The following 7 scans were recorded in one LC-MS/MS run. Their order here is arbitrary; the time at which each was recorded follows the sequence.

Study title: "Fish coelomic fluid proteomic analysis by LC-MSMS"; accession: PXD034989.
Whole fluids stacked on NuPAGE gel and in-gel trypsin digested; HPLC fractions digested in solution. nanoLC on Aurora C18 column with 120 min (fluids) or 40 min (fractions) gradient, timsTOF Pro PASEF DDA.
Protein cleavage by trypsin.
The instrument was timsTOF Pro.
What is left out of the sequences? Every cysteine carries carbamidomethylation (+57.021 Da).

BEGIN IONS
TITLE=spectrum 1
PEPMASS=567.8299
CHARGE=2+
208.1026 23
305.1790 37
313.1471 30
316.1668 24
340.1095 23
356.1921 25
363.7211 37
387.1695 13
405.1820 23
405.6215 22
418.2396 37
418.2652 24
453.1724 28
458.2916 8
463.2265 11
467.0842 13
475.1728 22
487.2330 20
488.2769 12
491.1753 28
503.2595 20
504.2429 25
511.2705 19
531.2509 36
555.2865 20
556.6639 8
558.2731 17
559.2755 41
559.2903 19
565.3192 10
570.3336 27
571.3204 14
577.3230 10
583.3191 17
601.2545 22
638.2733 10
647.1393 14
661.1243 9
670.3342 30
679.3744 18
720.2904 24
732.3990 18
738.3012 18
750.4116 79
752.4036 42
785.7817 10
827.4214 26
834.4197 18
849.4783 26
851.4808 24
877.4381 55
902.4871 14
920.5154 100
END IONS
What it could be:
* TIAVANFIGTK	0.99
Fragment ions: 305.1790 y3; 356.1921 int. AVAN; 418.2652 y4; 679.3744 y6; 732.3990 y7-H2O; 750.4116 y7; 849.4783 y8; 920.5154 y9
Recorded at 58.0 min

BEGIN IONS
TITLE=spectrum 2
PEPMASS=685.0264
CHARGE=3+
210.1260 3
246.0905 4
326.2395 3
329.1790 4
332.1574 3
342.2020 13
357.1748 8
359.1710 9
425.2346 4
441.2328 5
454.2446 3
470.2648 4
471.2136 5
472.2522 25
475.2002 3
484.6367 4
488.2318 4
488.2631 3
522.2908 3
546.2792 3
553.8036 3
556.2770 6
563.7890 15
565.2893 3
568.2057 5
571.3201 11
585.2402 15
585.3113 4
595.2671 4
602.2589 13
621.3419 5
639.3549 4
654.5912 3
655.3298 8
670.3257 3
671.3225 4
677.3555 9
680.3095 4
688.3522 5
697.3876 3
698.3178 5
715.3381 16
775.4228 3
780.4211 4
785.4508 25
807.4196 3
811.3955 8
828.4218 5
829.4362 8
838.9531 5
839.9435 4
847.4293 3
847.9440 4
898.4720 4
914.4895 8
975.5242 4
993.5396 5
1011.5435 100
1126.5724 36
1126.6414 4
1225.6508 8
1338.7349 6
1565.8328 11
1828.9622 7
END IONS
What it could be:
* MNLQDLLVDPETIVHSTK	0.99
Fragment ions: 246.0905 b2; 342.2020 int. DLL; 357.1748 int. LQD; 359.1710 b3; 441.2328 int. PETI; 454.2446 y4-H2O; 472.2522 y4; 563.7890 y10^2; 571.3201 y5; 585.2402 b5-NH3; 602.2589 b5; 677.3555 int. PETIVH; 698.3178 b6-NH3; 715.3381 b6; 785.4508 y7; 811.3955 b7-NH3; 828.4218 b7; 838.9531 y15-H2O^2; 847.9440 y15^2; 914.4895 y8; 993.5396 y9-H2O; 1011.5435 y9; 1126.5724 y10; 1225.6508 y11; 1338.7349 y12
Recorded at 85.1 min

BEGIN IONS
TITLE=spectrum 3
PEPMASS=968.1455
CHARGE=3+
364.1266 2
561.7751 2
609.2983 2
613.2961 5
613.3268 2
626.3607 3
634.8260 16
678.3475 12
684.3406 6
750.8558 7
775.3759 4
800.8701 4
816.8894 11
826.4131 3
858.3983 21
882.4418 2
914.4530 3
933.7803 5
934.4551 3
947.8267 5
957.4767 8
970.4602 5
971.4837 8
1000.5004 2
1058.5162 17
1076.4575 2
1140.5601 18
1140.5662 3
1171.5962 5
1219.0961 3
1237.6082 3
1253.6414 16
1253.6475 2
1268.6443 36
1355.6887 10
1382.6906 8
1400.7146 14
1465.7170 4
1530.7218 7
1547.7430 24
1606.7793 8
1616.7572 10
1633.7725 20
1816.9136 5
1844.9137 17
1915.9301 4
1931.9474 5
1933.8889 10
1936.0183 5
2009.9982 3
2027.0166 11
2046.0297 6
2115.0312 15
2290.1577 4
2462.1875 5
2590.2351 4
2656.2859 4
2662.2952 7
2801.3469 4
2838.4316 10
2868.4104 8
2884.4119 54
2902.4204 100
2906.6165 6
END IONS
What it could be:
* QLAQGKPSESNIFM[Oxidation]SPISISSAFAM[Oxidation]TK	0.99
Fragment ions: 561.7751 b11-H2O^2; 613.2961 y5; 626.3607 b6; 634.8260 y12^2; 678.3475 y13^2; 684.3406 y6; 816.8894 y15-NH3^2; 858.3983 y8; 914.4530 b17-NH3^2; 957.4767 b18-H2O^2; 971.4837 y9; 1058.5162 y10; 1140.5662 b11; 1171.5962 y11; 1219.0961 b23^2; 1253.6475 b12; 1268.6443 y12; 1355.6887 y13; 1382.6906 b13-H2O; 1400.7146 b13; 1530.7218 b14-NH3; 1547.7430 b14; 1616.7572 b15-H2O; 1816.9136 a17; 1844.9137 b17; 1931.9474 b18; 2027.0166 b19-H2O; 2115.0312 b20-NH3; 2290.1577 b22; 2462.1875 y23; 2590.2351 y24; 2902.4204 parent
Recorded at 77.6 min

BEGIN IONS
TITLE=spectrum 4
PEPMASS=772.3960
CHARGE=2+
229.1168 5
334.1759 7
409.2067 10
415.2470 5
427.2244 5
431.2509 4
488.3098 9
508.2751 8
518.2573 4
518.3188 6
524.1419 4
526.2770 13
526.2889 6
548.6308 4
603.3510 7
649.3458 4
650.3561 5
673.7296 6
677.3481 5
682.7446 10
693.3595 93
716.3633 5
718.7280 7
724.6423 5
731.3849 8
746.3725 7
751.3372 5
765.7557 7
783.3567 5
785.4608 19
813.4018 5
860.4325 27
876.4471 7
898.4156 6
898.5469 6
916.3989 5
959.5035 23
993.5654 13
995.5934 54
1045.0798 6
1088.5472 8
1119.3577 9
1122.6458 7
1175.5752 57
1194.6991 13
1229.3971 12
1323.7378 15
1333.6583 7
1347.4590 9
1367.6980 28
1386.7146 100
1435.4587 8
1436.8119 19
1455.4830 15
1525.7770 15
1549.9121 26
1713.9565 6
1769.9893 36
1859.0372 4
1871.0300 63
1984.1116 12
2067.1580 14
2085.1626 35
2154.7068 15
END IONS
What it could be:
* GTPLSEVEENLDLK	0.99
Fragment ions: 488.3098 y4; 526.2889 int. PLSEV; 693.3595 y12^2; 731.3849 y6; 813.4018 b8; 860.4325 y7; 959.5035 y8; 1088.5472 y9; 1175.5752 y10; 1367.6980 y12-H2O
Apparently also in the isolation window: VETITGYLIEAQPLGGSRPAIK, 3+, precursor 771.77. Ions: 229.1168 b2; 785.4608 y8; 898.5469 y9; 995.5934 y10; 1194.6991 y12; 1323.7378 y13; 1436.8119 y14; 1549.9121 y15; 1769.9893 y17; 1871.0300 y18; 1984.1116 y19; 2085.1626 y20
Recorded at 73.7 min

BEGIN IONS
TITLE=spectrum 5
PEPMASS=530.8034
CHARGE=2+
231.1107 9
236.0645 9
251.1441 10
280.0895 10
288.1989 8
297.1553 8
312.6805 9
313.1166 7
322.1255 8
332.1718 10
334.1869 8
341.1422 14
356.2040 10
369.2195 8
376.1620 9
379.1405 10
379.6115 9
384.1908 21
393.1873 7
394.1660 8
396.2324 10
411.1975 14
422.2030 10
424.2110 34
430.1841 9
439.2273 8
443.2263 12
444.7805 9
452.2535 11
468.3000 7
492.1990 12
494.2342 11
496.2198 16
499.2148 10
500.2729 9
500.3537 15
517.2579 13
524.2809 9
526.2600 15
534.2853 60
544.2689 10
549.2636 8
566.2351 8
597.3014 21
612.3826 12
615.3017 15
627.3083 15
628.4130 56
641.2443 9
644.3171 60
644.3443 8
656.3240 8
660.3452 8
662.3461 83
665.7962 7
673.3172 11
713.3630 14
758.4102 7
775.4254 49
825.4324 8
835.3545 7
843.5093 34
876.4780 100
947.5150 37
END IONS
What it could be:
* LATLQNSVSK	0.99
Fragment ions: 443.2263 int. LQNS; 517.2579 y5-NH3; 534.2853 y5; 662.3461 y6; 758.4102 y7-NH3; 775.4254 y7; 876.4780 y8; 947.5150 y9
Recorded at 20.4 min

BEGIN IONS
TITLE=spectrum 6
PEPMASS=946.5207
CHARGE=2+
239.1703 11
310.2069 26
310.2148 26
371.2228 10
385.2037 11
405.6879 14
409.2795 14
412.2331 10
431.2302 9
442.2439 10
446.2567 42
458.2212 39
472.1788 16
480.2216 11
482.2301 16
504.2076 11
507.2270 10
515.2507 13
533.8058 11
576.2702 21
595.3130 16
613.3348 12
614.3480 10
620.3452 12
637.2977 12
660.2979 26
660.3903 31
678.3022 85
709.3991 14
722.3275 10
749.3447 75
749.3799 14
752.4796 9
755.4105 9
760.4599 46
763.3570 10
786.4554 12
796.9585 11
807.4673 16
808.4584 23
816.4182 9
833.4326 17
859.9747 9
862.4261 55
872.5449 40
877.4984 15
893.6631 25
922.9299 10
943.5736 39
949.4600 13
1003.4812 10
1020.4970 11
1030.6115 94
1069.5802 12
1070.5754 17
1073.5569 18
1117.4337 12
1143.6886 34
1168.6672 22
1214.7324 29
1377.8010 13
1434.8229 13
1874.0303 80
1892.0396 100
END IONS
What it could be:
* GVEATGYALSALVTLGELK	0.99
Fragment ions: 371.2228 y3-H2O; 446.2567 y4; 458.2212 b5; 515.2507 b6; 660.2979 b7-H2O; 660.3903 y6; 678.3022 b7; 709.3991 y14-NH3^2; 749.3447 b8; 859.9747 y17-NH3^2; 862.4261 b9; 872.5449 y8; 943.5736 y9; 949.4600 b10; 1020.4970 b11; 1030.6115 y10; 1143.6886 y11; 1214.7324 y12; 1377.8010 y13; 1434.8229 y14; 1892.0396 parent
Recorded at 94.7 min

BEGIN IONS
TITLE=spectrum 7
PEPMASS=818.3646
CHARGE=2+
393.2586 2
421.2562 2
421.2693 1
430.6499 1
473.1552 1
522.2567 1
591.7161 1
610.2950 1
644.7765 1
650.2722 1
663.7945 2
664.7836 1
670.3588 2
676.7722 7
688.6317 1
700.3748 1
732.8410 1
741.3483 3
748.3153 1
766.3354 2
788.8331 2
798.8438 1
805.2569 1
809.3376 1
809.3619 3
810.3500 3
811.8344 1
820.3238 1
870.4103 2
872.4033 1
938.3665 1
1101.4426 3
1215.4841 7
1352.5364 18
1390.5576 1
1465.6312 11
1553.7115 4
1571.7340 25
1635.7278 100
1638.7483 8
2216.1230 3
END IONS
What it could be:
* AVLHNYGDEDM[Oxidation]EVK	0.99
Fragment ions: 393.2586 a4; 421.2562 b4; 522.2567 y4; 644.7765 y11-CH4SO^2; 676.7722 y11^2; 748.3153 y6-H2O; 766.3354 y6; 809.3619 parent-H2O^2; 870.4103 b8; 938.3665 y8; 1101.4426 y9; 1215.4841 y10; 1352.5364 y11; 1390.5576 b12; 1465.6312 y12; 1635.7278 parent
Recorded at 22.2 min